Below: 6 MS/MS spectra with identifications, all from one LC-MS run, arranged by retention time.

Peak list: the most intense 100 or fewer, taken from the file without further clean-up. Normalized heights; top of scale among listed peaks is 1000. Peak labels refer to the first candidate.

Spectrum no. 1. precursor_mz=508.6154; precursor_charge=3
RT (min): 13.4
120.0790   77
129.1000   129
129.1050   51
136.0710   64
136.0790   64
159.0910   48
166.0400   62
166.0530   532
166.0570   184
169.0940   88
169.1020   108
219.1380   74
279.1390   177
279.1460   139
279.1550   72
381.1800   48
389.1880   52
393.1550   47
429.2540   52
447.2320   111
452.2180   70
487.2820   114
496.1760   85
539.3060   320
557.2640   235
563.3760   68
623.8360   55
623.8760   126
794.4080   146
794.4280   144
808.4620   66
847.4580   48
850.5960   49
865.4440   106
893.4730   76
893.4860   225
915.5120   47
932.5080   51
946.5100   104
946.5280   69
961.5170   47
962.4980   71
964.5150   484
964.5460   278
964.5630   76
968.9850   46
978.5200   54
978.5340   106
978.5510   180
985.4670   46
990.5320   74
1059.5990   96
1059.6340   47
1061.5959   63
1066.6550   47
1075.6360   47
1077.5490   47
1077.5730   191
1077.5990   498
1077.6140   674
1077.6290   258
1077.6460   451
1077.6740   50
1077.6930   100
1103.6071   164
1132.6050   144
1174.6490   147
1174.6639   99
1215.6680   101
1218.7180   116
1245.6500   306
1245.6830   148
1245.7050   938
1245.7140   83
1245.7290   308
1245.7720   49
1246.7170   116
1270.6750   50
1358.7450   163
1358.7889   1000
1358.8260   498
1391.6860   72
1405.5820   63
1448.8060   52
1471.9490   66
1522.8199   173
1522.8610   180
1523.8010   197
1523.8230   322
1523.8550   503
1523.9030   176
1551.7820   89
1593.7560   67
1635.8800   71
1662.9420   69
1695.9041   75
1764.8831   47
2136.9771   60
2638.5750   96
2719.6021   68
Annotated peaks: 166.0530 -> y1 +M(ox), 279.1390 -> y2 +I, 447.2320 -> y4 +PA, 794.4080 -> b8, 893.4860 -> b9 +V, 964.5150 -> b10 +A, 1077.5990 -> b11 +L, 539.3060 -> b11(2+), 1174.6639 -> b12 +P, 1245.7050 -> b13 +A, 1358.7889 -> b14 +I, 946.5100 -> b10-H2O, 1059.5990 -> b11-H2O, 129.1000 -> a2, 487.2820 -> prec-CH4SO(3+), 1523.8230 -> prec
Peptide: VGKVEHGSVALPAIM(ox) 99%
Share of listed intensity explained: 35%
Protein's organism: Homo sapiens

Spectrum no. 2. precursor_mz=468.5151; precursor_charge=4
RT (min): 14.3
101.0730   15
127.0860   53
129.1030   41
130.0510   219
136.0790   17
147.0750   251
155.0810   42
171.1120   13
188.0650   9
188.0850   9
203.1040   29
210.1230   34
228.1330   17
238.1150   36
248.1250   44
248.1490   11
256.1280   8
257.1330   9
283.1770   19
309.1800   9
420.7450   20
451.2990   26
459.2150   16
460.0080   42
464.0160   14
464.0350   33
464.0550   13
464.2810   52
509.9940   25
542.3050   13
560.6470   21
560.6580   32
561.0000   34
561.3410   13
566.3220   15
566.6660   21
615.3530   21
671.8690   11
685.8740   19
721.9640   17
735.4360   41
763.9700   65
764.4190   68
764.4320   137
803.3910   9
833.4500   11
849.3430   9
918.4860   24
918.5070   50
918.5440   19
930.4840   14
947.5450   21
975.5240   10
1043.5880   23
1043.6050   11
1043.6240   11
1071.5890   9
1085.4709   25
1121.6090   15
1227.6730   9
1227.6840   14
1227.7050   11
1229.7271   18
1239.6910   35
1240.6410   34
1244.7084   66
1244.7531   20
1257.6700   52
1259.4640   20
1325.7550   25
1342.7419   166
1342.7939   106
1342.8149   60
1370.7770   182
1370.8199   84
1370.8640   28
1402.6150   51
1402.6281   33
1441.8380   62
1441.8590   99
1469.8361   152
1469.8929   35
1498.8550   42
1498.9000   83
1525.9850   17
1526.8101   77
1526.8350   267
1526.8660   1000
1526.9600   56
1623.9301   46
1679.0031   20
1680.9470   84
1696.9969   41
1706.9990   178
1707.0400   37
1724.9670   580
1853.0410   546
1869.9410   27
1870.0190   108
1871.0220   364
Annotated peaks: 147.0750 -> y1 +Q, 248.1250 -> y2 +T, 155.0810 -> b2 +GP, 283.1770 -> b3 +K, 1257.6700 -> b11, 1370.7770 -> b12 +L, 1469.8361 -> b13 +V, 735.4360 -> b13(2+), 1526.8660 -> b14 +G, 1623.9301 -> b15 +P, 1724.9670 -> b16 +T, 130.0510 -> y1-NH3, 1239.6910 -> b11-H2O, 1240.6410 -> b11-NH3, 127.0860 -> a2, 1441.8590 -> a13, 464.0160 -> prec-H2O(4+), 256.1280 -> int. GPT
Peptide: GPKPLFRRMSSLVGPTQ 99%
Share of listed intensity explained: 42%
Protein's organism: Homo sapiens

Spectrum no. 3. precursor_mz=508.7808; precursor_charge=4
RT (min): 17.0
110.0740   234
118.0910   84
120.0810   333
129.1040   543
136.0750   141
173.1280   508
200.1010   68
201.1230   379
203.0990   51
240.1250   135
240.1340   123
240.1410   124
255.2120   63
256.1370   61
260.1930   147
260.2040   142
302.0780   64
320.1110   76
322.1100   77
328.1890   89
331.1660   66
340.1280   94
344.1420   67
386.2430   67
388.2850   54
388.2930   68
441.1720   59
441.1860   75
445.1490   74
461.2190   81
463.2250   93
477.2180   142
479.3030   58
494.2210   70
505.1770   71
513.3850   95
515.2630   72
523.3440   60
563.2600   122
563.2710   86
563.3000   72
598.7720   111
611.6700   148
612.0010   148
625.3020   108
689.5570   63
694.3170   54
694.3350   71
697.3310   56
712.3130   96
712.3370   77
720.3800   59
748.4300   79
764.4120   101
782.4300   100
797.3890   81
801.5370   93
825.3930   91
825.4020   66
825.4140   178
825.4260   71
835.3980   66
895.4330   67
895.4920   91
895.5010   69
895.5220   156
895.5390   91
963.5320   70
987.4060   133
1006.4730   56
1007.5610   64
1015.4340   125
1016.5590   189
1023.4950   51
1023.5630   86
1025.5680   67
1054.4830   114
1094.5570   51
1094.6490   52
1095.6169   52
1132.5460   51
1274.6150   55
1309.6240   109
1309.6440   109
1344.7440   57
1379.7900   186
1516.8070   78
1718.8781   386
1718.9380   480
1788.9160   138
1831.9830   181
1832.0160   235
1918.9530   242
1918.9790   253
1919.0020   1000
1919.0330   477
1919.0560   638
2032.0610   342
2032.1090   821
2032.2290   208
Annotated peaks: 260.1930 -> y2 +KI, 388.2930 -> y3 +K, 748.4300 -> y6 +CKE, 895.5010 -> y7 +F, 1023.5630 -> y8 +Q, 1379.7900 -> y12, 1516.8070 -> y13 +H, 1718.8781 -> y15 +SD, 1831.9830 -> y16 +I, 1919.0020 -> y17 +S, 201.1230 -> b2 +IS, 825.4140 -> b8, 694.3350 -> b13(2+), 173.1280 -> a2, 441.1720 -> int. SDHT, 110.0740 -> imm(H), 120.0810 -> imm(F)
Peptide: ISISDHTALAQFCKEKKI 99%
Share of listed intensity explained: 28%
Protein's organism: Homo sapiens

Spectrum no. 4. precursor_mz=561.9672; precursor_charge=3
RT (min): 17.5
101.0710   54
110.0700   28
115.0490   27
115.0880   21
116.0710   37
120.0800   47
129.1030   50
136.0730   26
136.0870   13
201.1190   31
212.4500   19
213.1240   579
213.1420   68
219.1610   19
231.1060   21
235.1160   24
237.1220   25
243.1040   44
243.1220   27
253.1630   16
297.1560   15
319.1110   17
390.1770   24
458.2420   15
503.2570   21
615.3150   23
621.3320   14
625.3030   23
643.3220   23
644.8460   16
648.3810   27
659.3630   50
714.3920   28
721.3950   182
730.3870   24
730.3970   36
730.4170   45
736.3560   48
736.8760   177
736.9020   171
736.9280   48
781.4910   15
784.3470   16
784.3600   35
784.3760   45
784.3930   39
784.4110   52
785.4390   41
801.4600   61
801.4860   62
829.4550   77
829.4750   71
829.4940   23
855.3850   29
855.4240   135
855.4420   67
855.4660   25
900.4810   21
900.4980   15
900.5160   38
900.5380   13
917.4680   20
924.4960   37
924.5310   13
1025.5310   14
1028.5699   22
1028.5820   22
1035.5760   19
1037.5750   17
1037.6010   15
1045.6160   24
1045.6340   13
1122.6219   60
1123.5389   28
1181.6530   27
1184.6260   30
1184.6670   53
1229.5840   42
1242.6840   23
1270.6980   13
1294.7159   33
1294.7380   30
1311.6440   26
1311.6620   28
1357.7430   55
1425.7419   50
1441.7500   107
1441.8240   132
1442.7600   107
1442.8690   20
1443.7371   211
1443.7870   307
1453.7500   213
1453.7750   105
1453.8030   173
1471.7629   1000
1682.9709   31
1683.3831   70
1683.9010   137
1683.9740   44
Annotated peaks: 116.0710 -> y1 +P, 213.1240 -> y2 +P, 784.3760 -> y7, 855.4240 -> y8 +A, 1025.5310 -> y10 +AV, 1294.7159 -> y12 +LR, 1441.7500 -> y13 +F, 721.3950 -> y13(2+), 115.0490 -> b2 +GG, 243.1040 -> b3 +Q, 390.1770 -> b4 +F, 503.2570 -> b5 +L, 659.3630 -> b6 +R, 730.3970 -> b7 +A, 829.4750 -> b8 +V, 900.4980 -> b9 +A, 1028.5699 -> b10 +Q, 1184.6670 -> b11 +R, 1471.7629 -> b14 +CPS, 1453.7500 -> b14-H2O, 101.0710 -> imm(Q), 120.0800 -> imm(F), 1442.7600 -> y13+i
Peptide: GGQFLRAVAQRCPSPP 99%
Share of listed intensity explained: 45%
Protein's organism: Homo sapiens

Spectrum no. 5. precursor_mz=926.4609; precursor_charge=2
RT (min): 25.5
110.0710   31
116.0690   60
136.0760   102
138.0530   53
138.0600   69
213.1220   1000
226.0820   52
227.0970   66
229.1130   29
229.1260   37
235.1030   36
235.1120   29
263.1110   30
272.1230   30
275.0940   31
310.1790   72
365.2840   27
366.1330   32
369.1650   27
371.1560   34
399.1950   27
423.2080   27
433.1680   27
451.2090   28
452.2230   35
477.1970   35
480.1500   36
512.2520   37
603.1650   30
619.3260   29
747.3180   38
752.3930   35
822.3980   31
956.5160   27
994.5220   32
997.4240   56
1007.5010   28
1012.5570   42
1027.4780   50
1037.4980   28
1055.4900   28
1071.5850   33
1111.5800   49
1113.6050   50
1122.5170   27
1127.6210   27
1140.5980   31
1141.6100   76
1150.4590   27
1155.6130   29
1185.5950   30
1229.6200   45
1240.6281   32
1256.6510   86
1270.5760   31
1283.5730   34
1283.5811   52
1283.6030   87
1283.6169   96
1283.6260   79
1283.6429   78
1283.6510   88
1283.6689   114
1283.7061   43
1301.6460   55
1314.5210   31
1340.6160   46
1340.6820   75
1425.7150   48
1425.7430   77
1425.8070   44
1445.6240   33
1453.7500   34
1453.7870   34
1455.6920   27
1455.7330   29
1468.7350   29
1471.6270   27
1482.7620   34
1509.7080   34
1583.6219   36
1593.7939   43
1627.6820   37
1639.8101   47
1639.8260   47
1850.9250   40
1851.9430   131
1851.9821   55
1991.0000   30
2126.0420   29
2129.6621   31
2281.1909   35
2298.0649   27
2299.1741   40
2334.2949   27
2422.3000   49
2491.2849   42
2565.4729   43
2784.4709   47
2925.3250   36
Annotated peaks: 116.0690 -> y1 +P, 213.1220 -> y2 +P, 399.1950 -> y4 +GE, 1111.5800 -> y11, 1468.7350 -> y14 +DEL, 1283.6260 -> b12, 1453.7500 -> b14 +GI, 1639.8101 -> b16 +GE, 1037.4980 -> b10-H2O, 1425.7430 -> a14
Peptide: PSAQDELGRTLDGIGEPP 90%
Share of listed intensity explained: 27%
Protein's organism: Homo sapiens

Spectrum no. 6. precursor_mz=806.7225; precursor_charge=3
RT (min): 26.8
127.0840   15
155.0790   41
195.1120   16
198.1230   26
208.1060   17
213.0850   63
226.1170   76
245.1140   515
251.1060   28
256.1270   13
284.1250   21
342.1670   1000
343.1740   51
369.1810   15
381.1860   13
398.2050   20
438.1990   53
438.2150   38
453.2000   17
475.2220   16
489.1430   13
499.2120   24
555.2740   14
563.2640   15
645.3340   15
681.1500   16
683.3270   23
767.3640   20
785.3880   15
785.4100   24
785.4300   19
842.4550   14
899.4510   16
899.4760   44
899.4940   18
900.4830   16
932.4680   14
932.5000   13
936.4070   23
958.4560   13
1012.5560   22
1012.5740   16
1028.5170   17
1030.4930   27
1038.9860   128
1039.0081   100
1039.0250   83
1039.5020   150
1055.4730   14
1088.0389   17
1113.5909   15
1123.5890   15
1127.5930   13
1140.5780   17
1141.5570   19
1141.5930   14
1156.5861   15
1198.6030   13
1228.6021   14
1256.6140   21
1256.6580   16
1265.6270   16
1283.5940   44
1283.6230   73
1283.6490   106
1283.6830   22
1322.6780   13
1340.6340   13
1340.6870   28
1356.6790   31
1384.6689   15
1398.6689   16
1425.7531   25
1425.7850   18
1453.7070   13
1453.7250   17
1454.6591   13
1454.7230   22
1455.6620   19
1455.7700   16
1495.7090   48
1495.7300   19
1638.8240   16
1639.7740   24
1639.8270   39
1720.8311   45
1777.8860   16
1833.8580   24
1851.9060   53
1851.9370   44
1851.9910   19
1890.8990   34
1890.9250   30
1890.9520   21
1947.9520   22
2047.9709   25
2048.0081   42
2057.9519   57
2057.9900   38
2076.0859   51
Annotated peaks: 245.1140 -> y2 +PE, 342.1670 -> y3 +P, 155.0790 -> b2 +GP, 226.1170 -> b3 +A, 438.1990 -> b5 +PD, 936.4070 -> b10, 1720.8311 -> b17, 1890.9250 -> b19 +GI, 1947.9520 -> b20 +G, 1038.9860 -> b21(2+) +E, 453.2000 -> y4-H2O, 1039.5020 -> y20-H2O(2+), 208.1060 -> b3-H2O, 1030.4930 -> b21-NH3(2+), 198.1230 -> a3, 195.1120 -> int. PP, 284.1250 -> int. APD, 499.2120 -> int. PSAQD, 343.1740 -> y3+i
Peptide: GPAPDPSAQDELGRTLDGIGEPPE 90%
Share of listed intensity explained: 52%
Protein's organism: Homo sapiens

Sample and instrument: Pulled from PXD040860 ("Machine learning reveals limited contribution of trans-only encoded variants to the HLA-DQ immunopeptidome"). The material is from Homo sapiens. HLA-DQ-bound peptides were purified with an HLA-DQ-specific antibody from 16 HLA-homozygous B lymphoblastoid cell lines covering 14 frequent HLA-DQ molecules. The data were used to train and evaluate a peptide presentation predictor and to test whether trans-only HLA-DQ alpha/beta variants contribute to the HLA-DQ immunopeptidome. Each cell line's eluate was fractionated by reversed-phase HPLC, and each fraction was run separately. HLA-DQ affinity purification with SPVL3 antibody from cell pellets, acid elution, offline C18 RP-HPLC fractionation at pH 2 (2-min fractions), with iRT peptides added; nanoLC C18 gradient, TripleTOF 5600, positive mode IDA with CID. The sample: run type: fraction series; strain: IHW09090; material: HLA-homozygous B lymphoblastoid cells; medium: RPMI with 15% fetal bovine serum and sodium pyruvate; extract: HLA-DQ-bound peptides (SPVL3 antibody affinity eluate); fraction: RP-HPLC fraction 22. The workflow contained no protease digestion step. MS used: TripleTOF 5600.